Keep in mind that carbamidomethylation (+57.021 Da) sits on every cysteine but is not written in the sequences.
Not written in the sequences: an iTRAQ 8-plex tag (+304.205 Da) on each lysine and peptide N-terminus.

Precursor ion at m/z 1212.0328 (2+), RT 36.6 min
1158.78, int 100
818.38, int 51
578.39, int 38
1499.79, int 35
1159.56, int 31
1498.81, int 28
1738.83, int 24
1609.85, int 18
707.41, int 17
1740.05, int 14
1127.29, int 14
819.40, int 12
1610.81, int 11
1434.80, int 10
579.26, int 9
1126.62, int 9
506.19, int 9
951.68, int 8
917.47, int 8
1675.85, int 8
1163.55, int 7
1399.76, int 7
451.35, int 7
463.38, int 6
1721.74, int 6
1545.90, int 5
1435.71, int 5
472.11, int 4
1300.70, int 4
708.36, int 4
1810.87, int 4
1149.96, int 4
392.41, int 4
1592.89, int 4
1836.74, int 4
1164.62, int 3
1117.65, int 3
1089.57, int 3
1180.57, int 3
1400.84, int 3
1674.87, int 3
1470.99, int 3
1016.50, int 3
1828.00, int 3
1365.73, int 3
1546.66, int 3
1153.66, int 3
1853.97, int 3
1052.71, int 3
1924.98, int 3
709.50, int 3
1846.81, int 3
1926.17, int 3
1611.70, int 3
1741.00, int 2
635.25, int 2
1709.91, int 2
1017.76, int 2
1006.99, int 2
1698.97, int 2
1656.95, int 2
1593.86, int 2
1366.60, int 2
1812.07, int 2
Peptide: SSDEPMTTYVVCNECGNR (probable)
Modified residues: only the fixed ones
Calculated monoisotopic mass: 2422.0506 Da
Matched intensity: 8%
Observed mass: 2422.051 Da
Fragment annotation:
1158.78, int 100 unassigned
818.38, int 51 unassigned
578.39, int 38 unassigned
1499.79, int 35 unassigned
1159.56, int 31 unassigned
1498.81, int 28 unassigned
1738.83, int 24 unassigned
1609.85, int 18 unassigned
707.41, int 17 unassigned
1740.05, int 14 unassigned
1127.29, int 14 unassigned
819.40, int 12 unassigned
1610.81, int 11 unassigned
1434.80, int 10 unassigned
579.26, int 9 unassigned
1126.62, int 9 unassigned
506.19, int 9 y4
951.68, int 8 b6
917.47, int 8 unassigned
1675.85, int 8 unassigned
1163.55, int 7 unassigned
1399.76, int 7 unassigned
451.35, int 7 a2
463.38, int 6 unassigned
1721.74, int 6 unassigned
1545.90, int 5 unassigned
1435.71, int 5 unassigned
472.11, int 4 unassigned
1300.70, int 4 unassigned
708.36, int 4 unassigned
1810.87, int 4 unassigned
1149.96, int 4 unassigned
392.41, int 4 b1
1592.89, int 4 unassigned
1836.74, int 4 unassigned
1164.62, int 3 unassigned
1117.65, int 3 unassigned
1089.57, int 3 y9-H2O
1180.57, int 3 unassigned
1400.84, int 3 unassigned
1674.87, int 3 b12
1470.99, int 3 unassigned
1016.50, int 3 y17++
1828.00, int 3 unassigned
1365.73, int 3 unassigned
1546.66, int 3 unassigned
1153.66, int 3 b8
1853.97, int 3 unassigned
1052.71, int 3 b7
1924.98, int 3 unassigned
709.50, int 3 unassigned
1846.81, int 3 unassigned
1926.17, int 3 unassigned
1611.70, int 3 unassigned
1741.00, int 2 unassigned
635.25, int 2 y5
1709.91, int 2 unassigned
1017.76, int 2 unassigned
1006.99, int 2 unassigned
1698.97, int 2 unassigned
1656.95, int 2 b12-H2O
1593.86, int 2 unassigned
1366.60, int 2 unassigned
1812.07, int 2 unassigned

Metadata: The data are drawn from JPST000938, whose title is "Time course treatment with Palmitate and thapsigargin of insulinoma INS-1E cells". In terms of species, the sample is from Rattus rattus. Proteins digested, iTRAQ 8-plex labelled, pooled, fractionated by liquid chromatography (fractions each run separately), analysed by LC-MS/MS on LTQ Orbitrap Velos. For digestion, trypsin was used. Instrument used: LTQ Orbitrap Velos. Fragmentation used: CID. Low-resolution MS/MS; allow 0.5 m/z on fragment masses.